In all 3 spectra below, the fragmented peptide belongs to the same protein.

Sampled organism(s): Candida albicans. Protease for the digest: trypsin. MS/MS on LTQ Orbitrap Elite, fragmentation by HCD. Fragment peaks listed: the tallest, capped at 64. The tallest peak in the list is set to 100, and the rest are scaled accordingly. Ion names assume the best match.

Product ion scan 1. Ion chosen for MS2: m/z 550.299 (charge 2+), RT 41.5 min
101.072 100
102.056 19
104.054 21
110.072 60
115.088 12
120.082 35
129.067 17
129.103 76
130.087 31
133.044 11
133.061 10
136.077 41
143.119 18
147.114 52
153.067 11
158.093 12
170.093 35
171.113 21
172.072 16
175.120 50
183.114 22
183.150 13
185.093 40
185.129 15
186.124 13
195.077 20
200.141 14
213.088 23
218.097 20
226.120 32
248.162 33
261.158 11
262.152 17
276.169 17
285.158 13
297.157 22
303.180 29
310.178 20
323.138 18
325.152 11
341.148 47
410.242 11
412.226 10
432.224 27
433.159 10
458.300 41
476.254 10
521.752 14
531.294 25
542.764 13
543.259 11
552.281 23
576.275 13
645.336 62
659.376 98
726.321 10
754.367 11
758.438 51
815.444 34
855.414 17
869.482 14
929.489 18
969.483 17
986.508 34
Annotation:
y1	175.120
y2	303.180
y3	432.224
y4	531.294
y5	645.336
y7	815.444
y8	929.489
y9	986.508
b2	171.113
b3	285.158
y1-NH3	158.093
y9-NH3	969.483
b4-NH3	325.152
b6-NH3	552.281
a2	143.119
immonium Q	101.072
immonium E	102.056
Suggested sequence: LGNGLNVEQR
ID confidence: 0.99

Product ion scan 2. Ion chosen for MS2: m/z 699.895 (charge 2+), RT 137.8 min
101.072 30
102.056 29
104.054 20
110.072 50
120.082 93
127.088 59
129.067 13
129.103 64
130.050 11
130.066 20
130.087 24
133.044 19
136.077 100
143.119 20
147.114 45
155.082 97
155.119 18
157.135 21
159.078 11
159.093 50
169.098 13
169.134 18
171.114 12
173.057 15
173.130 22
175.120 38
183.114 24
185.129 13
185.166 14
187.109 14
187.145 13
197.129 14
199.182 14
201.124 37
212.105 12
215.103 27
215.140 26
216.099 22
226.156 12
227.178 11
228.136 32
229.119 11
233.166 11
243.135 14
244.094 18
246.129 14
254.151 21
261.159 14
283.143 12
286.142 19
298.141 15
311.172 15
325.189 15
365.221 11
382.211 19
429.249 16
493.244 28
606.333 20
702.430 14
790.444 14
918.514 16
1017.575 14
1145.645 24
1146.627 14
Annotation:
y1	147.114
y4	493.244
y5	606.333
y7	790.444
y8	918.514
y9	1017.575
y11	1145.645
b2	155.082
b3	254.151
b4	311.172
b5	382.211
y1-H2O	129.103
y1-NH3	130.087
a2	127.088
a3	226.156
int. VGA	228.136
int. PVGA	325.189
immonium Q	101.072
immonium M	104.054
Suggested sequence: GPVGAVQAILSQMK
ID confidence: 0.99

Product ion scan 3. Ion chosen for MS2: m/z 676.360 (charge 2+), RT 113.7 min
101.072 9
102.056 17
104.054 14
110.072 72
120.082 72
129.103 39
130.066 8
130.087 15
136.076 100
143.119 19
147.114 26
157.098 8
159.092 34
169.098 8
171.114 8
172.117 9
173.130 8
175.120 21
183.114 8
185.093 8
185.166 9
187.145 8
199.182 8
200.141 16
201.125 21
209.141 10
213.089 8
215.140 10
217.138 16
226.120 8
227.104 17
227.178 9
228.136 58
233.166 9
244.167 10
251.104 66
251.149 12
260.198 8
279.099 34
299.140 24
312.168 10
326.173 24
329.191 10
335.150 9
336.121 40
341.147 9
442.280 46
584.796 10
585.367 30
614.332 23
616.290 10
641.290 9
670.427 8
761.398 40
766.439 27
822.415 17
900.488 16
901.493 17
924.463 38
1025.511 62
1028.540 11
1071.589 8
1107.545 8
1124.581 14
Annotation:
y1	175.120
y4	442.280
y6	614.332
y7	761.398
y8	924.463
y9	1025.511
y10	1124.581
b3	228.136
y3-NH3	312.168
y10-NH3	1107.545
a3	200.141
immonium F	120.082
immonium Y	136.076
Suggested sequence: GGIVTYFGDIGPR
ID confidence: 0.99

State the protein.
ATP-binding cassette transporter (SNQ2, A0A1D8PQ95).

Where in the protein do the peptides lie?
GPVGAVQAILSQMK (137-150), LGNGLNVEQR (982-991), GGIVTYFGDIGPR (1063-1075).

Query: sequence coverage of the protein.
37 of 1495 residues, which is 2%.